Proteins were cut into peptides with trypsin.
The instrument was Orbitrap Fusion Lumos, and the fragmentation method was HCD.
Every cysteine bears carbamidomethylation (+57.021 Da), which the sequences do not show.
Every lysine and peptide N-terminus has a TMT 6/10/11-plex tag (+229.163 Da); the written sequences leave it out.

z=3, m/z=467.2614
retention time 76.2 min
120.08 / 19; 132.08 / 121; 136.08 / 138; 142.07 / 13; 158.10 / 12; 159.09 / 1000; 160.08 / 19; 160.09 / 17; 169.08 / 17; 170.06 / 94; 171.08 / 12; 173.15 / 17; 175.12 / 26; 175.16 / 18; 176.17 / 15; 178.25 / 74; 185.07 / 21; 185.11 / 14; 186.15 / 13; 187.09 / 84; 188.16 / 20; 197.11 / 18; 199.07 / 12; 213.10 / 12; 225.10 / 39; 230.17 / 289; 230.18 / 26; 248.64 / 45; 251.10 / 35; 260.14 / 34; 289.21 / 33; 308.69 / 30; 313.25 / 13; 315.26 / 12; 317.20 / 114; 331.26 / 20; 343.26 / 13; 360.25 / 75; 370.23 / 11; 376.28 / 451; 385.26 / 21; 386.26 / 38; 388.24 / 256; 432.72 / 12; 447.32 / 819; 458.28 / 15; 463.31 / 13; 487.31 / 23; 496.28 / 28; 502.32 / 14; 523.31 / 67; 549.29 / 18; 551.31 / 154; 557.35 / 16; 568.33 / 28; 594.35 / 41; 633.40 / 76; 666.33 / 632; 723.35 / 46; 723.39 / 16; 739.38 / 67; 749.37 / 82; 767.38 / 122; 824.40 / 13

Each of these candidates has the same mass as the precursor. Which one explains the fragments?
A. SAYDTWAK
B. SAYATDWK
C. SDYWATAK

A - SAYDTWAK. b and y ions matched: 8 for A, 5 for B and 3 for C.

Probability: 99%
Fragment ions: 159.09 (immonium W); 447.32 (y2); 666.33 (b4); 376.28 (y1); 230.17 (cleaved tag); 388.24 (b2); 551.31 (b3); 136.08 (immonium Y); 767.38 (b5); 317.20 (b1); 749.37 (b5-18); 633.40 (y3); 360.25 (a2); 739.38 (a5); 523.31 (a3); 289.21 (a1); 308.69 (y3-17(2+)); 370.23 (b2-18)